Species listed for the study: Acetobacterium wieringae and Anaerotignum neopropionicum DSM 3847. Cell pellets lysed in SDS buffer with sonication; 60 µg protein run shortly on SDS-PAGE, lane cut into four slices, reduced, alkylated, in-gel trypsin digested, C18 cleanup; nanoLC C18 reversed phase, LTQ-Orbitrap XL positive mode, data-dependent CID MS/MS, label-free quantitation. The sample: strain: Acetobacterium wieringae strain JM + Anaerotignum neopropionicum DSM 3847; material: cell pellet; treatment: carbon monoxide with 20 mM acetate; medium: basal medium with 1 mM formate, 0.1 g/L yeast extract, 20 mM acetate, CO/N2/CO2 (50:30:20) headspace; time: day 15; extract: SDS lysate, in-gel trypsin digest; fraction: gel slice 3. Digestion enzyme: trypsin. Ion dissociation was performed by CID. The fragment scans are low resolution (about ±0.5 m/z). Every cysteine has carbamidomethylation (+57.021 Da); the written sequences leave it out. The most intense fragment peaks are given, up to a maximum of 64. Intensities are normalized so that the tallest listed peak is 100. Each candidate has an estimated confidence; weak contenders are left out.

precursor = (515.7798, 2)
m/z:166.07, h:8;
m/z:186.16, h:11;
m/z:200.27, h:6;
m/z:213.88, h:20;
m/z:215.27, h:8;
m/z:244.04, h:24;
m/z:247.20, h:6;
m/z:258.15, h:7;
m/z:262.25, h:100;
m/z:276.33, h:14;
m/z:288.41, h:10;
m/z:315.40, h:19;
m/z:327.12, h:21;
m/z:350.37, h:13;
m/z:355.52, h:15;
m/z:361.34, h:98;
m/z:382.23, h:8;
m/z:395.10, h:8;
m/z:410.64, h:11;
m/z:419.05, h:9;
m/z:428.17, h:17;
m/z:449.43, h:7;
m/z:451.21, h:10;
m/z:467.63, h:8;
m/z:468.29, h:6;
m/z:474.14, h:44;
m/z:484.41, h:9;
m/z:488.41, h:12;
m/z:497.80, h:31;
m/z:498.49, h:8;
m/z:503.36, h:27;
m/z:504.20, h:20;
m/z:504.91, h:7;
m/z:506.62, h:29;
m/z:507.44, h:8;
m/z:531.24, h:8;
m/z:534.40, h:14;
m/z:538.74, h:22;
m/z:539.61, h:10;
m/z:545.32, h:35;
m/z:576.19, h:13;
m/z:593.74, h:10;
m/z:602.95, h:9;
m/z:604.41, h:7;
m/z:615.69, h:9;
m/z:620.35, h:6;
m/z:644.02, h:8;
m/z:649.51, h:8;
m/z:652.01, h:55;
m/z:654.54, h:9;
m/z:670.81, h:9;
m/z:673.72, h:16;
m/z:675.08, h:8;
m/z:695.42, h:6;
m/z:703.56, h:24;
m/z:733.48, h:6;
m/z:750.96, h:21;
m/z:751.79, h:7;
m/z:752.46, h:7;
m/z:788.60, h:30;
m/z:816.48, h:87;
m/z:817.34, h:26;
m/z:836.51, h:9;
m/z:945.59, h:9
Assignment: ELNEALVSR (prob. 99%)
Elemental formula: C43H75N13O16; Precursor mass error: -0.4 ppm; Backbone bonds with an ion: 5 of 8; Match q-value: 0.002; Neutral mass: 1029.545 Da; Residues whose order the peaks leave open: E1-L2, N3-E4, S8-R9
Peak assignments: 262.25 [y2+]; 361.34 [y3+]; 474.14 [y4+]; 545.32 [y5+]; 788.60 [y7+]; 468.29 [b4-H2O+]; 752.46 [b7-NH3+]; 215.27 [a2+]